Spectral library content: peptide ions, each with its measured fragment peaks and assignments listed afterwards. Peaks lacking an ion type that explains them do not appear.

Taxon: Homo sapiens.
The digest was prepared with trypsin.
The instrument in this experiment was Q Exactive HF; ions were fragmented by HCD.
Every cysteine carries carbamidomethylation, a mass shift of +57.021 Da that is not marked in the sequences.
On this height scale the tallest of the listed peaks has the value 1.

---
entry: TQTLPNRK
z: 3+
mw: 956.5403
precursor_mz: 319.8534
mz_array: [70.066,74.061,84.045,84.081,86.097,87.056,101.071,112.087,129.102,130.086,147.113,212.102,230.113,257.658,400.230,417.256,497.283,514.309]
intensity_array: [0.63,0.96,0.52,0.55,0.98,0.07,0.22,0.06,0.45,0.21,0.33,0.10,0.12,0.09,0.05,0.14,0.09,1.00]
annotation: ["imm P","y1++","imm Q-NH3","imm K-NH3","imm L/I","imm N","imm Q","imm R-NH3","y1-H2O+","y1-NH3+","y1+","b2-H2O+","b2+","y4++","y3-NH3+","y3+","y4-NH3+","y4+"]
Confidence: 95%

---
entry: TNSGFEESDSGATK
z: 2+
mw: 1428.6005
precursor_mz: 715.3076
mz_array: [120.081,129.066,130.087,147.113,188.104,199.071,202.083,216.098,248.160,286.105,343.128,463.252,578.277,665.311,794.348,905.377,923.389,1070.461,1127.477,1214.527]
intensity_array: [0.47,0.23,0.15,0.22,0.16,0.20,0.14,0.90,0.22,0.21,0.19,0.49,0.21,0.50,0.76,0.29,1.00,0.41,0.56,0.74]
annotation: ["imm F","int(GA)","y1-NH3+","y1+","a2+","b2-NH3+","int(NS)","b2+","y2+","b3-NH3+","b4-NH3+","y5+","y6+","y7+","y8+","y9-H2O+","y9+","y10+","y11+","y12+"]
Confidence: 99%

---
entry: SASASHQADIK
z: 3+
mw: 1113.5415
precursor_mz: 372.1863
mz_array: [84.045,84.081,86.097,101.071,110.071,129.102,130.086,131.081,147.113,159.076,197.104,225.097,242.187,260.197,266.123,315.132,353.155,383.167,446.259,452.190,557.294,574.316,711.371,798.410]
intensity_array: [0.05,0.41,0.26,0.04,0.15,0.42,0.22,1.00,0.41,0.31,0.02,0.07,0.05,0.43,0.02,0.03,0.05,0.05,0.04,0.06,0.04,0.05,0.04,0.04]
annotation: ["imm Q-NH3","imm K-NH3","imm L/I","imm Q","imm H","y1-H2O+","y1-NH3+","a2+","y1+","b2+","int(SH-CO)","int(SH)","y2-H2O+","y2+","int(HQ)","int(QAD)","int(SHQ)","int(SASH)","y4+","int(HQAD)","y5-NH3+","y5+","y6+","y7+"]
Confidence: 99%

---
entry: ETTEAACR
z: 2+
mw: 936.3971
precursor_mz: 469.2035
mz_array: [74.061,84.045,102.055,112.087,133.042,175.119,203.102,213.086,231.097,302.136,314.135,318.124,335.150,406.186,443.180,477.223,588.255,606.265,707.313]
intensity_array: [0.36,0.20,0.30,0.03,0.04,0.25,0.33,0.29,0.24,0.03,0.08,0.10,0.19,0.50,0.05,1.00,0.11,0.37,0.34]
annotation: ["imm T","imm E-H2O","a1+","imm R-NH3","imm C(cam)","y1+","a2+","b2-H2O+","b2+","int(TEA)","b3-H2O+","y2-NH3+","y2+","y3+","b4-H2O+","y4+","y5-H2O+","y5+","y6+"]
Confidence: 99%